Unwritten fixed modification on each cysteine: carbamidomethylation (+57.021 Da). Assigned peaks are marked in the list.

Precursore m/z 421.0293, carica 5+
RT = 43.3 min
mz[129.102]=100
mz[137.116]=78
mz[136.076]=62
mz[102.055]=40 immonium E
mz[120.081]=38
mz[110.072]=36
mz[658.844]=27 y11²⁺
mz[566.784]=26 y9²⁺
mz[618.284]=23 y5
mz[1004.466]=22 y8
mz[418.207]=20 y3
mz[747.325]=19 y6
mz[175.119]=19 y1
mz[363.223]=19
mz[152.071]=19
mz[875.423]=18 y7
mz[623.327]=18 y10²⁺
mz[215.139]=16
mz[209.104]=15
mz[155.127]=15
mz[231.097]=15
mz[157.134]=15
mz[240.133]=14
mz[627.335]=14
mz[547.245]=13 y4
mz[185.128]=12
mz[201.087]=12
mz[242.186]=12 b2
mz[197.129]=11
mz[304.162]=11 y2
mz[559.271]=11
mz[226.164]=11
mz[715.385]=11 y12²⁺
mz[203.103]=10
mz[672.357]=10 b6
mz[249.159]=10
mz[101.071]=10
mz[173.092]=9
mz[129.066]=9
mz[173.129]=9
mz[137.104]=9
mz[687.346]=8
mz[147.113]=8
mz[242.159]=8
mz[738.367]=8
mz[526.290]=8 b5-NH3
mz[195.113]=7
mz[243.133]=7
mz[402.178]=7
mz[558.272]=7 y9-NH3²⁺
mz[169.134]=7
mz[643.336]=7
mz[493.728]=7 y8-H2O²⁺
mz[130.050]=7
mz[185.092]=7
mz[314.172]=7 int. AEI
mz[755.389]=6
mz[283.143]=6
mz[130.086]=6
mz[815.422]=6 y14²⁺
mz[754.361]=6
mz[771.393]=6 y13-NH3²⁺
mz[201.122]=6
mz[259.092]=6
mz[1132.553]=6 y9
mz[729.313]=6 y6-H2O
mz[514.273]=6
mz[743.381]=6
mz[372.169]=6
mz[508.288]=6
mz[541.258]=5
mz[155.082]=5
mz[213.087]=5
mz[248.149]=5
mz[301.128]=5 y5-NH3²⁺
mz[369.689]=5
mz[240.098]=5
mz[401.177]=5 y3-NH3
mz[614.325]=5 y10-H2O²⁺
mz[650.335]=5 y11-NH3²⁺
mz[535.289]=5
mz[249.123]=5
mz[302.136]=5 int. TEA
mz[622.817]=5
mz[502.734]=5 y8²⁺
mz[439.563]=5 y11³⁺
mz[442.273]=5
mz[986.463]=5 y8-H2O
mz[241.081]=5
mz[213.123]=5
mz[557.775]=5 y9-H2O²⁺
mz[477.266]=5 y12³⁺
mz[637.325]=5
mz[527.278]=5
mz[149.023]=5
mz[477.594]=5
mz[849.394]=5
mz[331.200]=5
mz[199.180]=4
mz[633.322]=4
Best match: LKTEAEIALKEKEAENER
Probability correct: 99%
Mods: none | Elemental formula: C89H153N25O33 | Calculated mass: 2100.1063 Da | Protein: Plectin (PLEC, Q15149) | Taxon: Homo sapiens

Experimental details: The sample derives from Homo sapiens. The sample: material: breast tumour tissue (FFPE) spiked with super-SILAC mix. The peptides result from digestion with trypsin. Fragmentation was carried out by HCD.